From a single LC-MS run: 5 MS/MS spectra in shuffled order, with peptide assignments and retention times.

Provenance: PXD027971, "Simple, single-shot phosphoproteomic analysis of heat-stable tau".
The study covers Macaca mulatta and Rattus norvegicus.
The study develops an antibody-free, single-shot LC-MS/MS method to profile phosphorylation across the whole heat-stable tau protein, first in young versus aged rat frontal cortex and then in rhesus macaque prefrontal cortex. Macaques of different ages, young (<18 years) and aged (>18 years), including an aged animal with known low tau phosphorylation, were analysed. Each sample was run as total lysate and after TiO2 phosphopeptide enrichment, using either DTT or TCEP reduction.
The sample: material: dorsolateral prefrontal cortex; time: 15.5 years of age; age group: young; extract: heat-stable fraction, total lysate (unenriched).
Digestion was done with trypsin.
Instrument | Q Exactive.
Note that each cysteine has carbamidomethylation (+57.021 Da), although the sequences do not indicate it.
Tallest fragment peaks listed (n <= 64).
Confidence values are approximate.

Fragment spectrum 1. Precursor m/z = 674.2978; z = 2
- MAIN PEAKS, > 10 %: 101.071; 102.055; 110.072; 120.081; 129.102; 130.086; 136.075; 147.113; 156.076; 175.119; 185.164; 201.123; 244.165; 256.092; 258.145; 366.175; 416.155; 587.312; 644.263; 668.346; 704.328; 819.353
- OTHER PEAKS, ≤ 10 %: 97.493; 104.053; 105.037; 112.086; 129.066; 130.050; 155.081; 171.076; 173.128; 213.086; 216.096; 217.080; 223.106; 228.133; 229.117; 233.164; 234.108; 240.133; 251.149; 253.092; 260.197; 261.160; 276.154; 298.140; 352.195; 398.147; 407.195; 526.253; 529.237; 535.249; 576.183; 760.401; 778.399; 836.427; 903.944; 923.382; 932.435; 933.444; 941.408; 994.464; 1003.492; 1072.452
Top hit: YDHLDPAEMEK, very strong, 99%
Annotated peaks:
m/z 147.113: y1+
m/z 276.154: y2+
m/z 407.195: y3+
m/z 704.328: y6+
m/z 819.353: y7+
m/z 932.435: y8+
m/z 535.249: y9++
m/z 416.155: b3+
m/z 529.237: b4+
m/z 644.263: b5+
m/z 941.408: b8+
m/z 1072.452: b9+
m/z 129.102: y1-H2O+
m/z 130.086: y1-NH3+
m/z 258.145: y2-H2O+
m/z 526.253: y9-H2O++
m/z 398.147: b3-H2O+
m/z 923.382: b8-H2O+
m/z 201.123: int. LD-CO
m/z 213.086: int. DP
m/z 229.117: int. LD
m/z 251.149: int. HL
m/z 253.092: int. DH
m/z 298.140: int. PAE
m/z 366.175: int. DHL
m/z 102.055: immonium E
m/z 104.053: immonium M
m/z 110.072: immonium H
m/z 136.075: immonium Y
m/z 933.444: y8+ 13C
tR = 69.2 min

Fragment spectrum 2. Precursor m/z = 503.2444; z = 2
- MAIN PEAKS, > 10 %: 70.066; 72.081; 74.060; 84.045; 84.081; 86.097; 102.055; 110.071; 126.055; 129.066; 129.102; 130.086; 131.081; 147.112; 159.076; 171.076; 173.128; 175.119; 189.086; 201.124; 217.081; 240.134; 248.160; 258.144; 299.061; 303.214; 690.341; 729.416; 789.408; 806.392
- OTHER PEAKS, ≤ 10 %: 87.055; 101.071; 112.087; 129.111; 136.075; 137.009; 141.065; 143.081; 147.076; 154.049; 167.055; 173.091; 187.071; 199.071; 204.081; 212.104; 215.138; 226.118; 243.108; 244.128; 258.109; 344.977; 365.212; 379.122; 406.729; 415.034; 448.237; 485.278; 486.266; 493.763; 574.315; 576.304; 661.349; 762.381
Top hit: SEVNQAETK, very strong, 99%
Annotated peaks:
m/z 147.112: y1+
m/z 248.160: y2+
m/z 448.237: y4+
m/z 576.304: y5+
m/z 690.341: y6+
m/z 789.408: y7+
m/z 217.081: b2+
m/z 129.102: y1-H2O+
m/z 130.086: y1-NH3+
m/z 199.071: b2-H2O+
m/z 189.086: a2+
m/z 72.081: immonium V
m/z 74.060: immonium T
m/z 84.045: immonium E-H2O
m/z 84.081: immonium K-NH3
m/z 87.055: immonium N
m/z 101.071: immonium Q
m/z 102.055: immonium E
tR = 19.6 min

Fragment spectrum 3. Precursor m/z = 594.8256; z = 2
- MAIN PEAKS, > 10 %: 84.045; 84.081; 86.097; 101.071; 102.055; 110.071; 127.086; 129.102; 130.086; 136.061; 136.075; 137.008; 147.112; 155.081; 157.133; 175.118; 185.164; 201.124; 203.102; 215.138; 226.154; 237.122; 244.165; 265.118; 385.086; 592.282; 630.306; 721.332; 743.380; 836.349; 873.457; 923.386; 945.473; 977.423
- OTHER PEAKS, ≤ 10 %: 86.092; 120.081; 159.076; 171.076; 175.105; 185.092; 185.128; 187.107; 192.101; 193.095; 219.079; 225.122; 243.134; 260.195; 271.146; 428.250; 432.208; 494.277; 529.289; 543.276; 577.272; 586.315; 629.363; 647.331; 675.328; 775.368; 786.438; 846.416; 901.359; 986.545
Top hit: TTISDKEAVPK, very strong, 99%
Annotated peaks:
m/z 147.112: y1+
m/z 244.165: y2+
m/z 786.438: y7+
m/z 873.457: y8+
m/z 986.545: y9+
m/z 203.102: b2+
m/z 846.416: b8+
m/z 945.473: b9+
m/z 129.102: y1-H2O+
m/z 130.086: y1-NH3+
m/z 226.154: y2-H2O+
m/z 185.092: b2-H2O+
m/z 175.105: a2+
m/z 586.315: precursor-NH3++
m/z 428.250: int. KEAV
m/z 84.045: immonium E-H2O
m/z 84.081: immonium K-NH3
m/z 86.097: immonium L/I
m/z 102.055: immonium E
tR = 41.2 min

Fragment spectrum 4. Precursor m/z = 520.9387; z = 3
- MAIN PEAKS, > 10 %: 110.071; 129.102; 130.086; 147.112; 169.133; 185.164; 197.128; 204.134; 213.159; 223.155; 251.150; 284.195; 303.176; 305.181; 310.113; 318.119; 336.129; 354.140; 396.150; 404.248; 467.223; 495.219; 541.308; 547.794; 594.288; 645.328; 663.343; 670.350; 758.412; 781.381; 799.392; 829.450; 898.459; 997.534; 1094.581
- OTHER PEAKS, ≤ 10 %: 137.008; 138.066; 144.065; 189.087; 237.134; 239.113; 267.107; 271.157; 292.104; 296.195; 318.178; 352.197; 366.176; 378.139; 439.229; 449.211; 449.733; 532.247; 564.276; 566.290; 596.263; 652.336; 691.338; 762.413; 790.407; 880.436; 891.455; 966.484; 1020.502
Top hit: DTHIPVVEEHVTGK, very strong, 99%
Annotated peaks:
m/z 147.112: y1+
m/z 204.134: y2+
m/z 305.181: y3+
m/z 404.248: y4+
m/z 541.308: y5+
m/z 271.157: y5++
m/z 670.350: y6+
m/z 799.392: y7+
m/z 898.459: y8+
m/z 449.733: y8++
m/z 997.534: y9+
m/z 1094.581: y10+
m/z 547.794: y10++
m/z 354.140: b3+
m/z 467.223: b4+
m/z 564.276: b5+
m/z 663.343: b6+
m/z 762.413: b7+
m/z 891.455: b8+
m/z 1020.502: b9+
m/z 129.102: y1-H2O+
m/z 130.086: y1-NH3+
m/z 652.336: y6-H2O+
m/z 781.381: y7-H2O+
m/z 336.129: b3-H2O+
m/z 449.211: b4-H2O+
m/z 645.328: b6-H2O+
m/z 189.087: a2+
m/z 439.229: a4+
m/z 169.133: int. PV-CO
m/z 197.128: int. PV
m/z 223.155: int. HI-CO
m/z 237.134: int. HV
m/z 239.113: int. TH
m/z 251.150: int. HI
m/z 267.107: int. EH
m/z 296.195: int. PVV
m/z 352.197: int. THI
m/z 366.176: int. EHV
m/z 378.139: int. EEH-H2O
m/z 396.150: int. EEH
m/z 495.219: int. VEEH
m/z 691.338: int. PVVEEH
m/z 110.071: immonium H
tR = 76.6 min

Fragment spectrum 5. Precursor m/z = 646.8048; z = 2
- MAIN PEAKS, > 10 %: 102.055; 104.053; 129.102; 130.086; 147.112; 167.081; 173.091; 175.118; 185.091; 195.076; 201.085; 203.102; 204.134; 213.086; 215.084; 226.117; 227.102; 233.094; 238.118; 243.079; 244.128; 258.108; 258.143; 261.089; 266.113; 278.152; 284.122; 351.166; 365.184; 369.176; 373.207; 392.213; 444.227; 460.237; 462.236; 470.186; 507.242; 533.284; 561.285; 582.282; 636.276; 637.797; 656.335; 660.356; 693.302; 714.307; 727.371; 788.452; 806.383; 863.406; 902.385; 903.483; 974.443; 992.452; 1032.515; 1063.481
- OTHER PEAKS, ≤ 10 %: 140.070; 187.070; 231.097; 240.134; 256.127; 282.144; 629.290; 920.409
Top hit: EMEDKVTSPEK, very strong, 99%
Annotated peaks:
m/z 147.112: y1+
m/z 373.207: y3+
m/z 460.237: y4+
m/z 561.285: y5+
m/z 660.356: y6+
m/z 788.452: y7+
m/z 903.483: y8+
m/z 1032.515: y9+
m/z 582.282: y10++
m/z 261.089: b2+
m/z 920.409: b8+
m/z 129.102: y1-H2O+
m/z 130.086: y1-NH3+
m/z 258.143: y2-H2O+
m/z 243.079: b2-H2O+
m/z 714.307: b6-H2O+
m/z 902.385: b8-H2O+
m/z 102.055: a1+
m/z 233.094: a2+
m/z 637.797: precursor-H2O++
m/z 104.053: immonium M
Further peaks fit a co-eluting peptide: ETAEGLGEDSTGK/2 at m/z 647.29, with y2+ 204.134, b2+ 231.097, y4+ 392.213, y5+ 507.242, y7+ 693.302, y8+ 806.383, y9+ 863.406, y10+ 992.452, y11+ 1063.481
tR = 36.5 min